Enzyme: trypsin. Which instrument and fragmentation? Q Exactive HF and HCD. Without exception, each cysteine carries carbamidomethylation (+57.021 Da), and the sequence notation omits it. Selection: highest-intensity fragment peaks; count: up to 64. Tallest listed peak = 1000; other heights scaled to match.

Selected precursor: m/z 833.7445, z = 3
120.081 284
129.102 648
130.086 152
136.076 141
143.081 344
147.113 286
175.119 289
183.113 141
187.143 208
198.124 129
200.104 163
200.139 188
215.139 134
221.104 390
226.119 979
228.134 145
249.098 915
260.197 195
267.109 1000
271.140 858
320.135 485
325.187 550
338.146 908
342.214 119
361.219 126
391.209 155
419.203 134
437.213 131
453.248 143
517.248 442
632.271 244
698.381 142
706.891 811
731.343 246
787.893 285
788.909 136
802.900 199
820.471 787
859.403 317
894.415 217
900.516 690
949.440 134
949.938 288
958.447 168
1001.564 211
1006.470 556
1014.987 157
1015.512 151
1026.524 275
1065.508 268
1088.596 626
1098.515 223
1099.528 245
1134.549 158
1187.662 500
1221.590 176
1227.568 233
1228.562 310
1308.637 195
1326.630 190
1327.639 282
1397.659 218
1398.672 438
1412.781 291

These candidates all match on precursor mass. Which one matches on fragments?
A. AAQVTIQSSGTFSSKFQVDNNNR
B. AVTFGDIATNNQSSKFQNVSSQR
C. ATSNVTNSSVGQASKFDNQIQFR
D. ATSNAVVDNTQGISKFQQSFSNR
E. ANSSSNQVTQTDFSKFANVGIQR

Answer: A (AAQVTIQSSGTFSSKFQVDNNNR). Matched ions (b and y): 15 for A, 1 for B, 1 for C, 1 for D and 1 for E.

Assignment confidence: 99%
Identified fragments: 175.119: y1 +R, 517.248: y4 +NNN, 632.271: y5 +D, 731.343: y6 +V, 859.403: y7 +Q, 1006.470: y8 +F, 1134.549: y9 +K, 1221.590: y10 +S, 1308.637: y11 +S, 894.415: y16++, 958.447: y17++ +Q, 1014.987: y18++ +I, 1065.508: y19++ +T, 143.081: b2 +AA, 271.140: b3 +Q, 949.440: y17-H2O++, 949.938: y17-NH3++, 453.248: b5-H2O, 1026.524: b11-H2O, 120.081: imm F